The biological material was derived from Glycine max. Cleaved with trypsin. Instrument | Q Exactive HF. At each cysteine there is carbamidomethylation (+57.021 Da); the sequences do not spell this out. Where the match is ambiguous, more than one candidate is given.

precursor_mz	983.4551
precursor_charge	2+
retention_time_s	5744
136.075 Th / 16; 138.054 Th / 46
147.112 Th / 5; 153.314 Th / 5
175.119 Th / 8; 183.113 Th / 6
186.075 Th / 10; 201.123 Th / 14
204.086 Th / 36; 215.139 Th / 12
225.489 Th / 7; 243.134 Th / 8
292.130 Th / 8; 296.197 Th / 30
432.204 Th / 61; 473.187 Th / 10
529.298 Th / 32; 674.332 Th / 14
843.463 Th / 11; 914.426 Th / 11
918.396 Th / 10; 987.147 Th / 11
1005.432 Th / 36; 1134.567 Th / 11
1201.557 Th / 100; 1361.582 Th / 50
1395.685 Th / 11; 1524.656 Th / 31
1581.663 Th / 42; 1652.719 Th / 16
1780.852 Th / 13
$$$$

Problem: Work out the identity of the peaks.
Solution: 175.119 = y1 +R | 432.204 = y3 +PC | 674.332 = y5 +LE | 918.396 = y7 +ED | 1005.432 = y8 +S | 1201.557 = y10 +PV | 1361.582 = y11 +C | 1524.656 = y12 +Y | 1581.663 = y13 +G | 1652.719 = y14 +A | 201.123 = b2 +VT | 183.113 = b2-H2O | 296.197 = b3-H2O | 215.139 = TL internal | 243.134 = LE internal | 292.130 = AGY internal | 136.075 = imm. Y

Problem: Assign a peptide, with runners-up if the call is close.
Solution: VTLAGYCPVSEDLEPCR, 99%

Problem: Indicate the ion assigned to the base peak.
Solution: The ion y10 accounts for m/z 1201.557: the last 10 residues (PVSEDLEPCR), charge 1+.

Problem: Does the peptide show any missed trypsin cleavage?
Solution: Missed cleavages: none.

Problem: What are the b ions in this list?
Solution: b2.